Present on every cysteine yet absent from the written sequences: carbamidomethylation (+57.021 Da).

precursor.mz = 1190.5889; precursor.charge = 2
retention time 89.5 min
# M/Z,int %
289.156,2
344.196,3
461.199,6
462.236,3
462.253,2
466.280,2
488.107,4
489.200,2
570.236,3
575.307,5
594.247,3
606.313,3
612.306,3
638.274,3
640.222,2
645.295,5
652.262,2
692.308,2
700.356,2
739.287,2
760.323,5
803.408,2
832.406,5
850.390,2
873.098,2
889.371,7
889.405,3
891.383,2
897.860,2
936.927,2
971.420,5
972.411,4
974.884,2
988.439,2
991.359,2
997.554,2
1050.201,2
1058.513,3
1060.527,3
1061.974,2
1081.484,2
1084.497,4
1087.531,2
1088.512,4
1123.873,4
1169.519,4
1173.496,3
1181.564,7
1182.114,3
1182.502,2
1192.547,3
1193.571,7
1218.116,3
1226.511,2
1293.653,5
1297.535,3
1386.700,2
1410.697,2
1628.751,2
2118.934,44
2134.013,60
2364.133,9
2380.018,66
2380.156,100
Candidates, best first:
#1 FVPLDQMYSLVVVEDNQNNR, high, 99%
Chemical formula: C104H162N28O34S
Precursor mass error: +4.3 ppm
Matched intensity: 47%
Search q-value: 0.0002
Peaks accounted for:
- y(2), 289.16
- b(3), 344.20
- y(5), 645.30
- b(6), 700.36
- y(6), 760.32
- y(14)-NH3++, 832.41
- y(7), 889.37
- y(8)-NH3, 971.42
- y(8), 988.44
- y(18)-H2O++, 1058.51
- b(9), 1081.48
- y(9), 1087.53
- parent-H2O++, 1181.56
- b(11), 1293.65
- y(12), 1386.70
- y(18), 2134.01
- parent, 2380.16
Probable co-eluting peptide: DFPEYTFAIADEEDYADELK [z=2] - b(5) 652.26, b(9) 1084.50, y(11) 1297.54, y(18) 2118.93

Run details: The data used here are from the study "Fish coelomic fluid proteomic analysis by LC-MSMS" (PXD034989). The protein sample was treated with trypsin for digestion. Spectrometer: timsTOF Pro.